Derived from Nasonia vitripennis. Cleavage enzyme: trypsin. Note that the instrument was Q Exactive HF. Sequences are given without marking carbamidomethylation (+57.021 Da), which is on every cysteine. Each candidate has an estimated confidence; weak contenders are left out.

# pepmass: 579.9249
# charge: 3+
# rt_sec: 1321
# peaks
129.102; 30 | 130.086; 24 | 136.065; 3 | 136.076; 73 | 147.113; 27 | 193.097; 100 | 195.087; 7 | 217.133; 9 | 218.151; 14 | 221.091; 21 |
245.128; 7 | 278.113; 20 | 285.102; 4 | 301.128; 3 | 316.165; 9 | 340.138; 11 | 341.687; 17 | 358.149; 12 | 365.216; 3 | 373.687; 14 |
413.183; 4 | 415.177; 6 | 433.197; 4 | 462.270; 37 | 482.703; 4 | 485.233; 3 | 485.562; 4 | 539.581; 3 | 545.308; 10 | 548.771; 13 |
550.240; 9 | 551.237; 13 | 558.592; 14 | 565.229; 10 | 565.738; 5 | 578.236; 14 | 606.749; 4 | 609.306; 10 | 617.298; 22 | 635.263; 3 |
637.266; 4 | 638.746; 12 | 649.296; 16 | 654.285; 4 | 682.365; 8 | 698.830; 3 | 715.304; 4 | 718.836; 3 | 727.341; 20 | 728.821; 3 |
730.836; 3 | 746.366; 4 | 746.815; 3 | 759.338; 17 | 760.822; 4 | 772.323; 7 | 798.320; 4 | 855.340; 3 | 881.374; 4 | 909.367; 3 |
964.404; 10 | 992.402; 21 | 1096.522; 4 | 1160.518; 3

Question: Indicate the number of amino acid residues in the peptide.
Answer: Peptide length = 15 residues.

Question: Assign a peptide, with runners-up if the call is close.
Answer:
1. GYGYHGYGHHM(+15.99)PFAK (99%)

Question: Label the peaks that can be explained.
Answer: 147.113 = y1; 218.151 = y2; 365.216 = y3; 462.270 = y4; 609.306 = y5; 746.366 = y6; 373.687 = y6^2; 1160.518 = y10; 649.296 = y11^2; 730.836 = y12^2; 759.338 = y13^2; 221.091 = b2; 278.113 = b3; 578.236 = b5; 635.263 = b6; 798.320 = b7; 855.340 = b8; 992.402 = b9; 565.229 = b10^2; 638.746 = b11^2; 760.822 = b13^2; 129.102 = y1-18; 130.086 = y1-17; 545.308 = y5-64; 682.365 = y6-64; 341.687 = y6-64^2; 617.298 = y11-64^2; 698.830 = y12-64^2; 727.341 = y13-64^2; 193.097 = a2; 550.240 = a5; 964.404 = a9; 558.592 = precursor-64^3; 195.087 = internal HG; 217.133 = internal PF-28; 245.128 = internal PF; 285.102 = internal HM(+15.99); 301.128 = internal YH; 316.165 = internal PFA; 358.149 = internal GYH; 136.076 = imm. Y